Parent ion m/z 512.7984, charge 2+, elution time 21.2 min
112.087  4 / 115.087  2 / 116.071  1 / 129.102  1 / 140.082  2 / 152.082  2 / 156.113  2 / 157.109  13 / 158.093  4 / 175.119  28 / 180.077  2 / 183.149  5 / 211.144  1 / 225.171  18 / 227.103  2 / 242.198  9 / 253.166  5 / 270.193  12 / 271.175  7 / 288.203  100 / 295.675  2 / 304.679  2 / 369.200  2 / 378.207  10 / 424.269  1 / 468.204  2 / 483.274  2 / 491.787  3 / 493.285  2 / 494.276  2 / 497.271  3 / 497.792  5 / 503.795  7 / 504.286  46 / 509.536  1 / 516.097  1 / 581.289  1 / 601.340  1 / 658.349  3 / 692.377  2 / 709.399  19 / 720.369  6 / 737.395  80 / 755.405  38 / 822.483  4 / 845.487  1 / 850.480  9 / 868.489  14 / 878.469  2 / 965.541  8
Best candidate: RIPGSPEIR [firm, 99%]
Molecular formula: C44H77N15O13; Theoretical neutral mass: 1023.5825 Da; Precursor error: -0.3 ppm; Backbone bonds with an ion: 7 of 8; Observed mass: 1023.582 Da; Residues whose order the peaks leave open: S5-P6
Assignments: 175.119 (y1) | 288.203 (y2) | 658.349 (y6) | 755.405 (y7) | 378.207 (y7++) | 868.489 (y8) | 270.193 (b2) | 424.269 (b4) | 304.679 (b6++) | 737.395 (b7) | 369.200 (b7++) | 850.480 (b8) | 157.109 (y1-H2O) | 158.093 (y1-NH3) | 271.175 (y2-NH3) | 497.271 (y4-NH3) | 253.166 (b2-NH3) | 493.285 (b5-H2O) | 494.276 (b5-NH3) | 295.675 (b6-H2O++) | 720.369 (b7-NH3) | 242.198 (a2) | 709.399 (a7) | 822.483 (a8) | 503.795 (precursor-H2O++) | 504.286 (precursor-NH3++) | 183.149 (int. IP-CO) | 211.144 (int. IP) | 227.103 (int. PE) | 581.289 (int. PGSPEI) | 112.087 (Imm-R-NH3)

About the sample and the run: Conditions of this sample: run type: standard. These are HCD spectra. Origin: chemical peptide synthesis.